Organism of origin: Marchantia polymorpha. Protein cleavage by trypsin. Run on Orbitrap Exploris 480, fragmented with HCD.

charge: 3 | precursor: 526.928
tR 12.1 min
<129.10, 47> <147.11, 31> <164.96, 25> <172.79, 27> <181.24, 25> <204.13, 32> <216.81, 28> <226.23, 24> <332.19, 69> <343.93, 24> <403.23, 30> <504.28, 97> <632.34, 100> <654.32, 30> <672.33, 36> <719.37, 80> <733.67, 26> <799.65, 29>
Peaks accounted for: y1 +K (147.11), y2 +G (204.13), y4 +GA (332.19), y5 +A (403.23), y6 +T (504.28), y8 +GA (632.34), y9 +S (719.37), b6 (672.33), y1-H2O (129.10), b6-H2O (654.32)
Assignment: KQQESASTSGATAGAGK
Probability correct: 0.99
Runners-up: none
Theoretical neutral mass: 1577.7645 Da | Matched intensity: 73% | Backbone bonds with an ion: 8 of 16 | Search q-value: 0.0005 | From protein: Signal recognition particle 19 kDa protein (AXG93_2601s1080, A0A176VVA1) | Position in protein: 115-131 | Residues the ladder does not order: K1-A6, S7-T8, G10-A11, G14-A15